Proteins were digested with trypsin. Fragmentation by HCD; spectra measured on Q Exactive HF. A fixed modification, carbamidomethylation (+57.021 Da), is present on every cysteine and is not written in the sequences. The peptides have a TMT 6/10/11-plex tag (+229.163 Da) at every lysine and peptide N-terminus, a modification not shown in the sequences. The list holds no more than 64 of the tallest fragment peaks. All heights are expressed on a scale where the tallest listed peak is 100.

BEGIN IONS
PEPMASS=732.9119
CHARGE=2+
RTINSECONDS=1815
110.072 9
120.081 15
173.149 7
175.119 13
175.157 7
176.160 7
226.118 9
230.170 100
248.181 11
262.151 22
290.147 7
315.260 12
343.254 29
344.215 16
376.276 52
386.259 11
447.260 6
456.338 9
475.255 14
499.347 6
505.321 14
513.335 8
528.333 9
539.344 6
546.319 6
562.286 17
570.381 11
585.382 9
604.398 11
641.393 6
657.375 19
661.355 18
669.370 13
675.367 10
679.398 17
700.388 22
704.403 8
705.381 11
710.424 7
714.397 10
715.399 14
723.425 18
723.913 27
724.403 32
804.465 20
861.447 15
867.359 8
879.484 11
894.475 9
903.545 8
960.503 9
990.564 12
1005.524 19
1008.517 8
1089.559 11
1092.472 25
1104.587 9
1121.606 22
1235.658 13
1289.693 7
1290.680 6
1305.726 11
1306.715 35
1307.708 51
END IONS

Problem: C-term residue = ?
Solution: It is lysine (K).

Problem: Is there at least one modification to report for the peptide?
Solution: No reportable modification.

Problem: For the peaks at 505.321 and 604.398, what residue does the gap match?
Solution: The step is 99.077; valine (V) has residue mass 99.068 and matches it.

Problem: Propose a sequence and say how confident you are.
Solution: NMSVAEVEK (very strong)

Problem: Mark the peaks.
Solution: y1 376.276 | y2 505.321 | y3 604.398 | y5 804.465 | y6 903.545 | y7 990.564 | y8 1121.606 | b1 344.215 | b2 475.255 | b3 562.286 | b4 661.355 | b6 861.447 | b7 960.503 | b8 1089.559 | y8-NH3 1104.587 | a2 447.260 | precursor-H2O^2 723.913 | precursor-NH3^2 724.403 | tag ion 230.170